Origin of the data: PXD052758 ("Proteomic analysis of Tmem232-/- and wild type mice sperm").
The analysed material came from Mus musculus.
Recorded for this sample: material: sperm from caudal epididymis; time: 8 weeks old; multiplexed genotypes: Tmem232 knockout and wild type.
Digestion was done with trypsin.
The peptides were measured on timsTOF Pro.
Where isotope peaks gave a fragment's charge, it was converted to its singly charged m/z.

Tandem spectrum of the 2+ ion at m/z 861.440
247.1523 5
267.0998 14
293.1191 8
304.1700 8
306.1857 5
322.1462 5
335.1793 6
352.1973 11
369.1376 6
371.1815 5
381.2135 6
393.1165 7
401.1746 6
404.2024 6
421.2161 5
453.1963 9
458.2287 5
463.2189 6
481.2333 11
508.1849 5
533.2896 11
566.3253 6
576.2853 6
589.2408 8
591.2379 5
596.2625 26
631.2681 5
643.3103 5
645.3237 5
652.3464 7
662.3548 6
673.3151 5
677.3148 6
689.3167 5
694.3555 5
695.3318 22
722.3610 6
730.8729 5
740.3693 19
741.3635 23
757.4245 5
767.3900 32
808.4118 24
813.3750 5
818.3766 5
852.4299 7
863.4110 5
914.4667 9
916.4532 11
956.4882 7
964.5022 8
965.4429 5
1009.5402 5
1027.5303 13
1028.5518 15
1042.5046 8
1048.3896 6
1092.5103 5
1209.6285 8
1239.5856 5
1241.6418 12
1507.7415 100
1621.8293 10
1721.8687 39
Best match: TIHEDVLFSFLDASK 0.99
Mods: none
Elemental formula: C79H120N18O25
Monoisotopic mass: 1720.8672 Da
Explained intensity: 52%
Backbone bonds with an ion: 9 of 14
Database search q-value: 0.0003
Precursor neutral mass: 1720.865 Da
Residues whose order the peaks leave open: T1-I2, L11-K15
Annotation: 352.1973 [b3]; 463.2189 [b4-H2O]; 481.2333 [b4]; 533.2896 [y5]; 596.2625 [b5]; 662.3548 [y6-H2O]; 677.3148 [b6-H2O]; 695.3318 [b6]; 767.3900 [y7]; 808.4118 [b7]; 852.4299 [precursor-H2O 2+]; 914.4667 [y8]; 1009.5402 [y9-H2O]; 1027.5303 [y9]; 1042.5046 [b9]; 1241.6418 [y11]; 1507.7415 [y13]; 1721.8687 [precursor]